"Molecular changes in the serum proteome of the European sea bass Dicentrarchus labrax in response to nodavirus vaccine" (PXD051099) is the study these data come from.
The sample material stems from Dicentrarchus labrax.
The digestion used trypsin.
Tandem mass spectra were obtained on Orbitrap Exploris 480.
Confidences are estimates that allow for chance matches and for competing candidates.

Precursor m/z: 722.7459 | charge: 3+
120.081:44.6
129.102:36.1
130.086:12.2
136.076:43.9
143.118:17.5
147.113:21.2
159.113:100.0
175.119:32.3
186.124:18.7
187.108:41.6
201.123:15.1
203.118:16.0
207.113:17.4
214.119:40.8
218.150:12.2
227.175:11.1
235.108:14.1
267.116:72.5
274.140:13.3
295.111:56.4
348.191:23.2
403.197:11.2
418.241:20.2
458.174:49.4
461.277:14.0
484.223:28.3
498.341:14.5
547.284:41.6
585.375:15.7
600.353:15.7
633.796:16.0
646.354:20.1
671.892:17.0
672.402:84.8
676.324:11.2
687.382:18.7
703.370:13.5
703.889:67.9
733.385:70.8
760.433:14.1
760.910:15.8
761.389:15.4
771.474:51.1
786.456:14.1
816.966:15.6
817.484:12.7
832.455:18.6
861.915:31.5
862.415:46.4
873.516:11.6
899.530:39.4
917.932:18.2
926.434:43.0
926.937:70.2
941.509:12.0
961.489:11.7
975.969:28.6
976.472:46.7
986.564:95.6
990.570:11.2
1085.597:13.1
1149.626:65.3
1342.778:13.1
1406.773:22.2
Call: SVSFIIIPM[Oxidation]KEGKYPITVK [90%]
PTMs: oxidation on M9; Formula: C102H168N22O27S; Bond coverage: 7 of 18; Species: Dicentrarchus labrax; Observed mass: 2165.216 Da; Order not fixed by the main ion series: S1-V2, P8-V18
What each peak is:
| m/z | ion |
|---|---|
| 120.081 | imm F |
| 129.102 | y1-H2O |
| 130.086 | y1-NH3 |
| 136.076 | imm Y |
| 147.113 | y1 |
| 159.113 | a2 |
| 187.108 | b2 |
| 274.140 | b3 |
| 348.191 | internal SFI |
| 403.197 | b4-H2O |
| 461.277 | internal SFII |
| 646.354 | y11-H2O 2+ |
| 671.892 | y12-CH4SO 2+ |
| 703.889 | y12 2+ |
| 760.433 | y13 2+ |
| 816.966 | y14 2+ |
| 873.516 | y15 2+ |
| 990.570 | y17 2+ |
| 1342.778 | y12-CH4SO |
| 1406.773 | y12 |
Likely co-fragmented peptide: M[Oxidation]FYSQVSSPLLR/2 at m/z 722.37, with y1 175.119, b2 295.111, b3 458.174, y4 498.341, y5 585.375, y6 672.402, y7 771.474, y8 899.530, y9 986.564, y10 1149.626